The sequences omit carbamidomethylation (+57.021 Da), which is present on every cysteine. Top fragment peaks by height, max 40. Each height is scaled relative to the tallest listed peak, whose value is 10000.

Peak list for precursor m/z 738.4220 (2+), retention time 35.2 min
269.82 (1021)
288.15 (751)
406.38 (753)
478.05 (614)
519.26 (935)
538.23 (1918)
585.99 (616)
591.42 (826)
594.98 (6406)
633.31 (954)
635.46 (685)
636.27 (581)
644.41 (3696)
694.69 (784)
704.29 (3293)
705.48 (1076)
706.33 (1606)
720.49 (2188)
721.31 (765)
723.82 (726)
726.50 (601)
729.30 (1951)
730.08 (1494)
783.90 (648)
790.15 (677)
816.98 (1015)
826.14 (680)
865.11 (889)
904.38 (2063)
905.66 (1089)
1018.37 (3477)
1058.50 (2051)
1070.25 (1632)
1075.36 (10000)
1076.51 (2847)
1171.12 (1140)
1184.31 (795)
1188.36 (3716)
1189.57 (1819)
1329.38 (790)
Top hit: STVIGNSLANIMKK
Est. probability: 99%
Precursor error: +7.9 ppm
Explained intensity: 74%
Cleavages seen: 11 of 13
From protein: Arginine--tRNA ligase (argS, A0A2T5IM40)
Protein positions: 135-148
Assignments: y4 at 519.26; y5 at 633.31; y6 at 704.29; y8 at 904.38; y9 at 1018.37; y10 at 1075.36; y10++ at 538.23; y11 at 1188.36; y11++ at 594.98; y12++ at 644.41; y13++ at 694.69; b3 at 288.15; b11 at 1070.25; b13 at 1329.38; y10-NH3 at 1058.50; y12-H2O++ at 635.46; b3-H2O at 269.82; b9-NH3 at 826.14; b12-NH3 at 1184.31; parent-H2O++ at 729.30; y6 13C at 705.48; y10 13C at 1076.51

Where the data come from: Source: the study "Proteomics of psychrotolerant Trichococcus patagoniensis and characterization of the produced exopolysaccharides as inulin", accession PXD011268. The analysed material came from Trichococcus patagoniensis. Sample conditions: strain: DSM 18806T; material: cells; treatment: growth at 30 °C; extract: French press lysate, in-gel tryptic digest; fraction: gel slice b. The enzyme used for digestion was trypsin. MS/MS on LTQ Orbitrap, fragmentation by CID. Fragment tolerance: 0.5 m/z.